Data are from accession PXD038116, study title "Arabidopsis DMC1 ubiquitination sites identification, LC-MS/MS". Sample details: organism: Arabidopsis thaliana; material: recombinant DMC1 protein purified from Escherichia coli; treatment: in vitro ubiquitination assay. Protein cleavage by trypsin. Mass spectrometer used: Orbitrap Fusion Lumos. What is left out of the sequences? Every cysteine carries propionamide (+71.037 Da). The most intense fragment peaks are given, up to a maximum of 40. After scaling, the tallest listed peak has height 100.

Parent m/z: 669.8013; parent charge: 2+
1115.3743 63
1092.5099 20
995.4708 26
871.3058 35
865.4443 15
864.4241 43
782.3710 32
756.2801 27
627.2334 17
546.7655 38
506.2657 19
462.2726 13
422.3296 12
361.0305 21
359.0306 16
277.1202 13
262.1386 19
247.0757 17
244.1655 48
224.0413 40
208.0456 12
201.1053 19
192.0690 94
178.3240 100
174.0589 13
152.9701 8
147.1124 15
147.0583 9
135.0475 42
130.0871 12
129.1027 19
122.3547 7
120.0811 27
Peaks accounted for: 147.1124 = y1 +K, 244.1655 = y2 +P, 462.2726 = y4 +AF, 864.4241 = y7 +CLD, 995.4708 = y8 +M, 1092.5099 = y9 +P, 546.7655 = y9(2+), 247.0757 = b2 +MD, 129.1027 = y1-H2O, 130.0871 = y1-NH3, 120.0811 = imm(F)
Top hit: MDPMCLDAFPK, 0.99
Mods: only the fixed ones
Calculated mass: 1337.5818 Da
Share of listed intensity explained: 30%
Cleavages seen: 6 of 10
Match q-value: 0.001
Observed mass: 1337.588 Da
Specificity: one end was not made by the enzyme
Order taken from the database: M1-D2, C5-D7, A8-F9